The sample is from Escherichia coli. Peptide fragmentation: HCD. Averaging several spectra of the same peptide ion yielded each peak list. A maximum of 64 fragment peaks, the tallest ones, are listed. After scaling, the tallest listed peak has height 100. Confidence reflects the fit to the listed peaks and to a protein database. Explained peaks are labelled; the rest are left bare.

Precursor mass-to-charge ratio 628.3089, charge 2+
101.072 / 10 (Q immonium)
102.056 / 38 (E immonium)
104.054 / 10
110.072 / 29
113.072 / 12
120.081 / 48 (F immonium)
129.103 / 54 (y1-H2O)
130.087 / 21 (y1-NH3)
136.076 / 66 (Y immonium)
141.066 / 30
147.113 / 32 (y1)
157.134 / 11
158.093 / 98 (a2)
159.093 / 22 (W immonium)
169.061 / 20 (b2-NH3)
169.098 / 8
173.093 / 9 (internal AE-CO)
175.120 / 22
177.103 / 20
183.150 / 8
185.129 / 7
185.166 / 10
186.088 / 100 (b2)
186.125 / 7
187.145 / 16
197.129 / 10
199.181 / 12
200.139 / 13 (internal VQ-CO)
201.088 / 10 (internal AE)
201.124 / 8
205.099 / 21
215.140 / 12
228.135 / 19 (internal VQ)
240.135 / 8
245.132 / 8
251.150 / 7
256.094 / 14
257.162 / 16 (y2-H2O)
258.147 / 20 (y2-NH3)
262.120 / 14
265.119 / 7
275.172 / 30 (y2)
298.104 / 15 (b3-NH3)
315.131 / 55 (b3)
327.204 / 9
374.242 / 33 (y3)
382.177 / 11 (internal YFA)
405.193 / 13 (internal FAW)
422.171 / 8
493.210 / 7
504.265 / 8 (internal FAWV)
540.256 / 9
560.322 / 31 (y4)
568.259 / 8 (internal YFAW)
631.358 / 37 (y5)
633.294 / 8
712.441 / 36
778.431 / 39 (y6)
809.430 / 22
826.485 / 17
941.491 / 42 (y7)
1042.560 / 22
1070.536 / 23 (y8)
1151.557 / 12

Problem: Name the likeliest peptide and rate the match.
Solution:
  NAEYFAWVQK	0.99

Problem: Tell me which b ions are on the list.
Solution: b2 and b3.